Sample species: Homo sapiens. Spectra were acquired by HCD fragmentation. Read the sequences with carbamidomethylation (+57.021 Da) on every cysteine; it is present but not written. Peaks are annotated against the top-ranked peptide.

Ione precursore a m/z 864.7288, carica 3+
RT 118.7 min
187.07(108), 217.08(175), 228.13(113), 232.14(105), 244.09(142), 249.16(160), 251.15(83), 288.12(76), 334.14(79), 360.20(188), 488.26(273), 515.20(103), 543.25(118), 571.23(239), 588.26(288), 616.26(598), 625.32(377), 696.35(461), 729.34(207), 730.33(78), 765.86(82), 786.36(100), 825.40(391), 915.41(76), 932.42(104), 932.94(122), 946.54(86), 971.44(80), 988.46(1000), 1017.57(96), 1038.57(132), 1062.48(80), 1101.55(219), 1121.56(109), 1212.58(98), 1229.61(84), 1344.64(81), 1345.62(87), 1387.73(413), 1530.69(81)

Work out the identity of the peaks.
internal GE at 187.07 | y2 at 232.14 | internal DQ at 244.09 | internal LH at 251.15 | internal GEF at 334.14 | y3 at 360.20 | y4 at 488.26 | a4 at 588.26 | b4 at 616.26 | y5 at 625.32 | y6 at 696.35 | b5 at 729.34 | y13++ at 765.86 | b6 at 786.36 | y7 at 825.40 | b7 at 915.41 | y16++ at 932.42 | y8-NH3 at 971.44 | y8 at 988.46 | b8 at 1062.48 | y9 at 1101.55 | y10-NH3 at 1212.58 | y10 at 1229.61 | y11 at 1344.64 | y13 at 1530.69

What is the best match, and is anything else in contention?
(+42.01)-CLHYLGEFGEDQIYEAHQQGR, 0.99

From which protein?
Marginal zone B- and B1-cell-specific protein (MZB1, Q8WU39), residues 143 to 163.